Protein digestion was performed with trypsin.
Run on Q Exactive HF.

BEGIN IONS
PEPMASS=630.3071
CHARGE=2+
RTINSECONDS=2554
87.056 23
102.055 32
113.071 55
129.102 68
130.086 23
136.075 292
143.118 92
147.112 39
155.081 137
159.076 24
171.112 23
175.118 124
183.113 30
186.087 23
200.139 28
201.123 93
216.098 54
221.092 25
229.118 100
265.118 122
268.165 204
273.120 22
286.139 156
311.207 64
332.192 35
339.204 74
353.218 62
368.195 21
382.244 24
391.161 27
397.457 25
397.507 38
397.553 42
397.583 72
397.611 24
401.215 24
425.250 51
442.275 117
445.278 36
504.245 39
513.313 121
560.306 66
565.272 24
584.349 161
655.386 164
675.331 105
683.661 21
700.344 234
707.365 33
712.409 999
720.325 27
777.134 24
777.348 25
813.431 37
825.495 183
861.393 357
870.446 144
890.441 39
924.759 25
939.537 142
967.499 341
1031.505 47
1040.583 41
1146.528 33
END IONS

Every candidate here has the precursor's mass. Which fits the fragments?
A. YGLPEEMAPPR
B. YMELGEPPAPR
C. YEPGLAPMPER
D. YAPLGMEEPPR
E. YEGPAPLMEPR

Answer: C, YEPGLAPMPER.

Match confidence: 99%
Peak annotations: y9+ (967.499), imm Y (136.075), y6+ (700.344), int. PGL (268.165), y8+ (870.446), y1+ (175.118), a2+ (265.118), int. PGLA (339.204), y7+ (813.431), imm E (102.055), y3+ (401.215)
Further peaks fit a co-eluting peptide: YGTNLGAAAPLGR (2+), giving b2+ (221.092), y4+ (442.275), y5+ (513.313), y6+ (584.349), y7+ (655.386), y8+ (712.409), y9+ (825.495), y10+ (939.537), y11+ (1040.583)